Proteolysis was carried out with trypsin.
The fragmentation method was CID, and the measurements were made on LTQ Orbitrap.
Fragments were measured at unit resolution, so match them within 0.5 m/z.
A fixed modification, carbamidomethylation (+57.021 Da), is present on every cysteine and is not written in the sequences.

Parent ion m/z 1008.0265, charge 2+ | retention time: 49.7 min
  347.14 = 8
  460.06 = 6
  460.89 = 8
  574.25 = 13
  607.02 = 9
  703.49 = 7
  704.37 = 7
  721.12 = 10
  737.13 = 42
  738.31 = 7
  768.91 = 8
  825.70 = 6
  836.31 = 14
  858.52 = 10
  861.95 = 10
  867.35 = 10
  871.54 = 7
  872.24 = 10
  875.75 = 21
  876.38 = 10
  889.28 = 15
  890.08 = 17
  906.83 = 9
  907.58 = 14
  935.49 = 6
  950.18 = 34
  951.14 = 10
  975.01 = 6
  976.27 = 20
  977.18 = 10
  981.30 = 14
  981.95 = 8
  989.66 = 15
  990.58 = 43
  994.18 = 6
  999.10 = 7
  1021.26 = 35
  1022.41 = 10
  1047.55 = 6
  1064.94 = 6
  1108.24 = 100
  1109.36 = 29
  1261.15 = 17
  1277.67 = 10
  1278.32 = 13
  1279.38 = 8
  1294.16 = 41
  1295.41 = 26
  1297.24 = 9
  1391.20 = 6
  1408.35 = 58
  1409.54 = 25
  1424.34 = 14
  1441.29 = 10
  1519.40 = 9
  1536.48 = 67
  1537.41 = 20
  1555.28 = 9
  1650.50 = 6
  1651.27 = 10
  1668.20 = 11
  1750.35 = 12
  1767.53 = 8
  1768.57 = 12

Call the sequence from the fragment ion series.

For precursor m/z 1008.0265 and charge 2+: neutral mass 2014.038 Da.

The y series is read from the C-terminus and starts from water plus a proton (19.018):
y ion 347.14: +328.12 = a gap (residues unknown)
y ion 460.06: +112.92 = L/I
y ion 574.25: +114.19 = N
y ion 737.13: +162.88 = Y
y ion 836.31: +99.18 = V
y ion 950.18: +113.87 = N
y ion 1021.26: +71.08 = A
y ion 1108.24: +86.98 = S
y ion 1408.35: +300.11 = a mass that would fit H + Y, or N + W
y ion 1536.48: +128.13 = K/Q
Spacing between the final y ion and MH+: 478.57 = a gap (residues unknown)

b series from the N-terminal end, starting value H+ (1.007):
b ion 607.02: +606.01 = a gap (residues unknown)
b ion 721.12: +114.10 = N
b ion 994.18: +273.06 = a mass that would fit C(+57.02) + L/I, or S + W
b ion 1278.32: +284.14 = a mass that would fit F + H, or H + M(+15.99), or K/Q + R
b ion 1441.29: +162.97 = Y
b ion 1555.28: +113.99 = N
b ion 1767.53: +212.25 = a mass that would fit D + P, or L/I + V
From the last b ion up to MH+ less water: 229.51 = a mass that would fit D + N, or K/Q + T

Between the cleavages of b 721.12 and y 1108.24, by the precursor mass: 186.69 = W
Between the cleavages of b 1767.53 and y 347.14, by the precursor mass: 98.62 = V

That gives [478.57](K/Q)NWSANVYNLV[229.51]; these steps do not settle the rest. Read L as L or I.

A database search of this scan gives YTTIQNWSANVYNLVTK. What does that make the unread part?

- YTTI: calculated 478.243, observed 478.57
- TK: calculated 229.143, observed 229.51
Calculated mass 2014.016 Da; observed 2014.038 Da.

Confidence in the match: 99%
Assigned peaks:
1108.24,y10
1536.48,y13
1408.35,y12
737.13,y6
1021.26,y9
950.18,y8
1109.36,y10 isotope
1409.54,y12 isotope
875.75,y15++
976.27,b8-H2O
890.08,b7-NH3
889.28,b7-H2O
836.31,y7
1424.34,b12-NH3
574.25,y5
1278.32,b11
721.12,b6
1022.41,y9 isotope
951.14,y8 isotope
1441.29,b12
1519.40,y13-NH3
1555.28,b13
607.02,b5
460.89,b4-H2O
768.91,y13++
347.14,y3
1767.53,b15
1279.38,b11 isotope
738.31,y6 isotope
994.18,b8
1650.50,b14-H2O
460.06,y4